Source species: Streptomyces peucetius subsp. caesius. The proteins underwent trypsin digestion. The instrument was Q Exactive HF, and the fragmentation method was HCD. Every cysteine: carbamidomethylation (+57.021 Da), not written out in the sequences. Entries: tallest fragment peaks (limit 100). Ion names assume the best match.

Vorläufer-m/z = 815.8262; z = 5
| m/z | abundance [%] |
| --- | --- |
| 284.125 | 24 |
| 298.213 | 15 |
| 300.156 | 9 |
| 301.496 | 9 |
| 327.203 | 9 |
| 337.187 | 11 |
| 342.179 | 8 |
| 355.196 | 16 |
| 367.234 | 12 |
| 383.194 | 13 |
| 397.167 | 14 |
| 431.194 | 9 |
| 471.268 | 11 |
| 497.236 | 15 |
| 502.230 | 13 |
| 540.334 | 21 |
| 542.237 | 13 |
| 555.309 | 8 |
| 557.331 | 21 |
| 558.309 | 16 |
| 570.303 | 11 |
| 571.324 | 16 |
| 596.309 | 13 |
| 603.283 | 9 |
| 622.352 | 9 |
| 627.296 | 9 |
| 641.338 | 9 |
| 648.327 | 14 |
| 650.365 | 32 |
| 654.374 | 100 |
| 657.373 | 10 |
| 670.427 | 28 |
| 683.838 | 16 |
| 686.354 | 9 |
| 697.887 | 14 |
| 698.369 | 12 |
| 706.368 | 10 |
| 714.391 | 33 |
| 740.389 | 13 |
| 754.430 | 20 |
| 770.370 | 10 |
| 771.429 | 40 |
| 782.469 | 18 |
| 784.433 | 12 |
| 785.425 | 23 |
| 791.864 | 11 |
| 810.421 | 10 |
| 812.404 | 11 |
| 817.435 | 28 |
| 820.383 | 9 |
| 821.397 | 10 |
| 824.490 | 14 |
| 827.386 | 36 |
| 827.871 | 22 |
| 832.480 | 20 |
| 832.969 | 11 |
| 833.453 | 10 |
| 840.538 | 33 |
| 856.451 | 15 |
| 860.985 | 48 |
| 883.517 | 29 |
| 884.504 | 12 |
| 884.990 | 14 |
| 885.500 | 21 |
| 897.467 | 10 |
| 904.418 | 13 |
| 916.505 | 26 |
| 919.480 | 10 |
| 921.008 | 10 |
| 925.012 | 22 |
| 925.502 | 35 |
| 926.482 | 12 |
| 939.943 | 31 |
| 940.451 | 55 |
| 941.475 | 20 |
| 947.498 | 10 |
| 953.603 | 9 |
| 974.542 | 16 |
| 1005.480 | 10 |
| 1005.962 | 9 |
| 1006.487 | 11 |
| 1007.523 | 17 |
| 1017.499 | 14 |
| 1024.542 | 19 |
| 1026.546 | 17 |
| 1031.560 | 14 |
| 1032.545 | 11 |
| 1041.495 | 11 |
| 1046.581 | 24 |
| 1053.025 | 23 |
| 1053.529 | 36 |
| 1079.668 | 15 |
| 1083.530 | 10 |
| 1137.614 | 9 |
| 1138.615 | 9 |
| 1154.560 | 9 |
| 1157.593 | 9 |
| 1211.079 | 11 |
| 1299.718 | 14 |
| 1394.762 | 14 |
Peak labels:
654.374	y5
782.469	y6 +K
883.517	y7 +T
1046.581	y8 +Y
1299.718	y11 +GPV
650.365	y11^2
771.429	y13^2 +LE
884.990	y15^2 +NL
1017.499	b20^2
1053.025	b21^2 +A
1211.079	b24^2 +MAN
706.368	y12-17^2
284.125	EGP internal
300.156	LEG internal
327.203	TKP internal
367.234	LPGV internal
383.194	EGPV internal
542.237	PGAMAN internal
1053.529	b21^2+i
Best match: LLPGVLGNAESHRDDSFAPGAMANLLEGPVYTKPPVWR - 90%
Modified residues: none
Formula: C184H284N50O53S
Theoretical neutral mass: 4074.0786 Da
Error: +3.9 ppm
Organism: Streptomyces peucetius
Precursor neutral mass: 4074.095 Da